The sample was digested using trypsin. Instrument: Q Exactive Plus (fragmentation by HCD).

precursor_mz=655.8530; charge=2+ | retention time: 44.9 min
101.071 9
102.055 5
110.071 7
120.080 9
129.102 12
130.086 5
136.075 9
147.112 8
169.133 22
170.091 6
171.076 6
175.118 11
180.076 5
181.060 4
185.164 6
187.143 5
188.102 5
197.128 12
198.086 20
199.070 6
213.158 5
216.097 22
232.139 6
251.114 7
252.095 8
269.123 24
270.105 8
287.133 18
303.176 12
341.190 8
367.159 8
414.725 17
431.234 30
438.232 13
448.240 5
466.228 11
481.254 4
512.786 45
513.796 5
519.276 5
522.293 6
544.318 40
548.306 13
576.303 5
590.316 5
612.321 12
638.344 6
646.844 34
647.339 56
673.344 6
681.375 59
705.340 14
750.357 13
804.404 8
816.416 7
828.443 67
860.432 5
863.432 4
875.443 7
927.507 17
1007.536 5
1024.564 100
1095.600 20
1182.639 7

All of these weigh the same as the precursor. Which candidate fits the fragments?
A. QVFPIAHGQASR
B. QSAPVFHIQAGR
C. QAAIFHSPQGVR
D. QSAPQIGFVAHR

B.

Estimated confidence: 99%
Annotation:
175.12	y1
232.14	y2
303.18	y3
431.23	y4
544.32	y5
681.38	y6
341.19	y6(2+)
828.44	y7
414.73	y7(2+)
927.51	y8
1024.56	y9
512.79	y9(2+)
1095.60	y10
548.31	y10(2+)
1182.64	y11
216.10	b2
287.13	b3
1007.54	y9-NH3
198.09	b2-H2O
199.07	b2-NH3
269.12	b3-H2O
270.11	b3-NH3
367.16	b4-NH3
466.23	b5-NH3
750.36	b7-NH3
863.43	b8-NH3
101.07	a1
188.10	a2
646.84	precursor-H2O(2+)
647.34	precursor-NH3(2+)
169.13	int. PV-CO
197.13	int. PV
481.25	int. PVFH
110.07	H immonium
120.08	F immonium